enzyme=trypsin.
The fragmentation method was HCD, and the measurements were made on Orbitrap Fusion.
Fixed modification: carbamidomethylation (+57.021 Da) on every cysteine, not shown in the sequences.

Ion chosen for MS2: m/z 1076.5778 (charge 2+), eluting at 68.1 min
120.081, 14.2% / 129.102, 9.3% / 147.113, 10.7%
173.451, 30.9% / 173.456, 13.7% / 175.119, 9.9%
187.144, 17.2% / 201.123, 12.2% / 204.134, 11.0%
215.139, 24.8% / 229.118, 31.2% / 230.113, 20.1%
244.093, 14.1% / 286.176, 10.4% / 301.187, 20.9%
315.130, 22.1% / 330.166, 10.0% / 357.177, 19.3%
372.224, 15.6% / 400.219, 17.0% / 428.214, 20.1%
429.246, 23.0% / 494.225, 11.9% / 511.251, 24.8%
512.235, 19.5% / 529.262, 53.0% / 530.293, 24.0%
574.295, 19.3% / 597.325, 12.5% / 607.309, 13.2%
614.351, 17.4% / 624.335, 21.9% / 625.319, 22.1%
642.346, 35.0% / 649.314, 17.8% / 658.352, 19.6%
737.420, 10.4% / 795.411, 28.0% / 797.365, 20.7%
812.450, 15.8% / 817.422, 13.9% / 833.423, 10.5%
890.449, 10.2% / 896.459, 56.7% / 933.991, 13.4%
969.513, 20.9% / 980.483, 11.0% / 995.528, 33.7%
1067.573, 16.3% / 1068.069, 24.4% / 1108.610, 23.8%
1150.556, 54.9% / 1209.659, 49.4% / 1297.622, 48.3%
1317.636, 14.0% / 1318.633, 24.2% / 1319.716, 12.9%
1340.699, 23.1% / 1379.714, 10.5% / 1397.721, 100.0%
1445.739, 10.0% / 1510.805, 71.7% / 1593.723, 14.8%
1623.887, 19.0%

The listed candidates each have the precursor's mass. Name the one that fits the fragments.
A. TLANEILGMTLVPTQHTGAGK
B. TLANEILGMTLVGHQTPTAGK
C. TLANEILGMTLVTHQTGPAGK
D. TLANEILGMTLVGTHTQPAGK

Candidate C.

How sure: 0.99
Fragment annotation: 129.102 = y1-18, 147.113 = y1, 187.144 = a2, 201.123 = int(VT), 204.134 = y2, 215.139 = b2, 230.113 = int(QT), 244.093 = int(NE), 286.176 = b3, 315.130 = int(ANE), 357.177 = int(NEI), 372.224 = y4, 400.219 = b4, 428.214 = int(LANE), 429.246 = y5, 511.251 = b5-18, 512.235 = b5-17, 529.262 = b5, 530.293 = y6, 614.351 = a6, 624.335 = b6-18, 625.319 = b6-17, 642.346 = b6, 658.352 = y7, 737.420 = b7-18, 795.411 = y8, 812.450 = b8, 896.459 = y9, 933.991 = y18^2, 969.513 = y19^2, 995.528 = y10, 1067.573 = prec-18^2, 1068.069 = prec-17^2, 1108.610 = y11, 1209.659 = y12, 1340.699 = y13, 1379.714 = y14-18, 1397.721 = y14, 1510.805 = y15, 1623.887 = y16